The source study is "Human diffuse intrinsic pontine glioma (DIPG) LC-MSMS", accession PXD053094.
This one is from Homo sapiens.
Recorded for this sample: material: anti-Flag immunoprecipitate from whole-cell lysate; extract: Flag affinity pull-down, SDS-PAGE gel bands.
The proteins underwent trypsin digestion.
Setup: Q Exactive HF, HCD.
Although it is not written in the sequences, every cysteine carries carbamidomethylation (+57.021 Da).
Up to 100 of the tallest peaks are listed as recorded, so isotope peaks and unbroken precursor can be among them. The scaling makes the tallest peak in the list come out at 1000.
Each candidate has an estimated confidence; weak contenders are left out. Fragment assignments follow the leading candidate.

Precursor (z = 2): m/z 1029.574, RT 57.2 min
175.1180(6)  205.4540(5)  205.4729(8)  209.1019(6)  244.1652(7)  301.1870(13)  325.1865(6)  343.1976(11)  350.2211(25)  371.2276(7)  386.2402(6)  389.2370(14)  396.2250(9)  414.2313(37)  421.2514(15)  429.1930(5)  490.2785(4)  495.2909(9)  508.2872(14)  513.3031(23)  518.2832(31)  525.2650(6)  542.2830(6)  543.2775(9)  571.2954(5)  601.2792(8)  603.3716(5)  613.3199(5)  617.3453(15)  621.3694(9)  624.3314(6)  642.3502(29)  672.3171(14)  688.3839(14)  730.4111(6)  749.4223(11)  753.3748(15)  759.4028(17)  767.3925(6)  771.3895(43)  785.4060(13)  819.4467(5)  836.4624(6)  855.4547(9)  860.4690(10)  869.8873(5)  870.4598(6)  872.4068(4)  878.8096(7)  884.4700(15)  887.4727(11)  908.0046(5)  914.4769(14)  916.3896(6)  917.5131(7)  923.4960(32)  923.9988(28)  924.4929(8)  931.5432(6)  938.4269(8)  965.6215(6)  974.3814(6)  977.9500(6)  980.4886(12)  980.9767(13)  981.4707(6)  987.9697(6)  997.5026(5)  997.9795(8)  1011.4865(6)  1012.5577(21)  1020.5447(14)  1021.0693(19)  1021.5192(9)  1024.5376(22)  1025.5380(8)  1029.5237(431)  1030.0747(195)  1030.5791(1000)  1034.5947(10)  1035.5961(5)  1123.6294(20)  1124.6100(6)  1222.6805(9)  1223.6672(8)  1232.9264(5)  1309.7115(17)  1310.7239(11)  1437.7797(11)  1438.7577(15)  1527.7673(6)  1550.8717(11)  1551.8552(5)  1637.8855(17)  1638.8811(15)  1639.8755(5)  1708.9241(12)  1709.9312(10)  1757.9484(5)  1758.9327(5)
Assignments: 244.1652 (y2 +PK), 301.1870 (y3 +G), 759.4028 (y7), 887.4727 (y8 +K), 1024.5376 (y9 +H), 1123.6294 (y10 +V), 1222.6805 (y11 +V), 1309.7115 (y12 +S), 1437.7797 (y13 +Q), 1550.8717 (y14 +L), 1637.8855 (y15 +S), 819.4467 (y15^2+), 1708.9241 (y16 +A), 923.4960 (y17^2+ +H), 350.2211 (b3 +VLH), 421.2514 (b4 +A), 508.2872 (b5 +S), 621.3694 (b6 +L), 749.4223 (b7 +Q), 836.4624 (b8 +S), 1034.5947 (b10 +VV), 1757.9484 (b16), 908.0046 (b17^2+ +G), 613.3199 (y6-17), 870.4598 (y8-17), 914.4769 (y17-18^2+), 490.2785 (b5-18), 603.3716 (b6-18), 917.5131 (b9-18), 1021.0693 (parent-17^2+), 414.2313 (int QSVV), 923.9988 (y17^2+ isotope), 924.4929 (y17^2+ 2nd isotope), 1025.5380 (y9 isotope), 1035.5961 (b10 isotope), 1310.7239 (y12 isotope), 1638.8811 (y15 isotope), 1639.8755 (y15 2nd isotope), 1709.9312 (y16 isotope)
Peptide: VLHASLQSVVHKEESLGPK
How sure: firm
Backbone bonds with an ion: 13 of 18 | Source protein: Exosome complex component RRP42 (EXOSC7, Q15024) | Observed mass: 2057.133 Da | Order taken from the database: V1-L2, E13-L16, P18-K19